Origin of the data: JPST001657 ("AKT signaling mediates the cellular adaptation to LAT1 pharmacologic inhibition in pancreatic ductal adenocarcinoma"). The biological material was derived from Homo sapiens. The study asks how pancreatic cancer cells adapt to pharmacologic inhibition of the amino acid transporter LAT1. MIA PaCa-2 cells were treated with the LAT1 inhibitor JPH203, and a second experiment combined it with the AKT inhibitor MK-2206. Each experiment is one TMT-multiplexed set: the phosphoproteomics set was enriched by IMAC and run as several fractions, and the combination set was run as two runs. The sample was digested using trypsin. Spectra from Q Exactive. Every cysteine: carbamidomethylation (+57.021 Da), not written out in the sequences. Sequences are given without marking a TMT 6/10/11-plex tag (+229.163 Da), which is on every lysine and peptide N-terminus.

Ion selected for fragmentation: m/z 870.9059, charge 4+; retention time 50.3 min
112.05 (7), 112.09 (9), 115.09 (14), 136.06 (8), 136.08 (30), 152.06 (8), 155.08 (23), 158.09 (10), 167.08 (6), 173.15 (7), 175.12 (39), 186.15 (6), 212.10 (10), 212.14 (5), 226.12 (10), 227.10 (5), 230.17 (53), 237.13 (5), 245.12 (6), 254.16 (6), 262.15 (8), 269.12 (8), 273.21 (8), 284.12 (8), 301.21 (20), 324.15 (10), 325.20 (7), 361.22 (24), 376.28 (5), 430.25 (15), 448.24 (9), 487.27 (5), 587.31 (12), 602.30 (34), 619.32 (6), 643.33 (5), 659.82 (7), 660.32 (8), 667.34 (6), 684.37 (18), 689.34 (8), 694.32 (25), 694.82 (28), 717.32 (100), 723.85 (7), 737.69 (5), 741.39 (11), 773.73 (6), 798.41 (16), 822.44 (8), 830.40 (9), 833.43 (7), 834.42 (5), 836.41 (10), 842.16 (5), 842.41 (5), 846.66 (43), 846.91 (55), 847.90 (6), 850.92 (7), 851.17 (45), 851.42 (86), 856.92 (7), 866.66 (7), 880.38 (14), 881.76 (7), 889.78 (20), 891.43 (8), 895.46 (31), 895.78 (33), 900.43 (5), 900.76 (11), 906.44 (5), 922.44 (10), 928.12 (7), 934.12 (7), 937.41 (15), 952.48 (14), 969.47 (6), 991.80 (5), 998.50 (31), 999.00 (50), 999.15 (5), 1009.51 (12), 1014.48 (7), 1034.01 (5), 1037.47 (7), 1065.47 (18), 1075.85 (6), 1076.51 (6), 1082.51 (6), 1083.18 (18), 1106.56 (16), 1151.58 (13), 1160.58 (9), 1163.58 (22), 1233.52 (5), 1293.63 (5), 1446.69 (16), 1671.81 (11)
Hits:
#1 AEGDDYGQPRS[Phospho]PARPQPGEGPGGPGGPPEVSR (0.99)
Formula: C141[13C]4H224N44[15N]O53P; Precursor mass error: -3.3 ppm; Cleavages seen: 24 of 31; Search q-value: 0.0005; Taxon: Homo sapiens; Precursor neutral mass: 3479.594 Da; Stretches of unproven order: P9-R10, P12-R14, P15-Q16, P17-E19, P28-E29
Identified fragments:
717.32 b_5
230.17 whole tag
999.00 y_21^2 13C
175.12 y_1
602.30 b_4
998.50 y_21^2
895.46 y_9
136.08 Imm-Y
694.82 b_11-98^2 13C
694.32 b_11-98^2
361.22 y_3
155.08 int PG
1163.58 y_13
301.21 b_1
684.37 y_6
1065.47 b_8
1446.69 y_16
798.41 y_8
1106.56 y_12
937.41 b_7
430.25 b_2
880.38 b_6
952.48 y_10
1009.51 y_11
587.31 y_5
1671.81 y_18
741.39 y_7
212.10 int GPG
836.41 y_18^2
324.15 int PPE
226.12 int QP
158.09 y_1-17
112.09 Imm-R-17
448.24 y_9^2
273.21 a_1
284.12 int PGE
660.32 b_10^2 13C
262.15 y_2
269.12 int GPGG
1037.47 a_8
325.20 int PAR
866.66 precursor-17^4
659.82 b_10^2
723.85 y_16^2
245.12 y_2-17
667.34 y_6-17
254.16 int PR
227.10 int PE
487.27 b_3